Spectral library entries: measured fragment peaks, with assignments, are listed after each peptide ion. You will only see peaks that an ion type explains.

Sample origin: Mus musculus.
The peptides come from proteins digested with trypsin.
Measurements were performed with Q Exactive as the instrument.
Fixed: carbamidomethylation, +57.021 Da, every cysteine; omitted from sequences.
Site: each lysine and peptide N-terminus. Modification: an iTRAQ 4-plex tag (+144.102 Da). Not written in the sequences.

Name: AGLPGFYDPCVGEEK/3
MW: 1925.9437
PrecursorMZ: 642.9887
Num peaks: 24
120.081 47 imm(F)
136.076 93 imm(Y)
145.109 21 cleaved tag
230.096 23 int PC-CO
258.091 32 int PC
273.168 17 b2
279.097 11 int YD
291.215 50 y1
358.257 48 a3
386.252 100 b3
402.246 17 y2-H2O
420.258 33 y2
481.740 10 y7++
531.291 10 y3-H2O
540.327 46 b5
549.300 11 y3
580.241 29 int PGFYD
606.322 91 y4
659.401 21 a6
687.395 36 b6
705.391 43 y5
865.425 20 y6
962.477 35 y7
965.485 30 b8
Probability: 0.99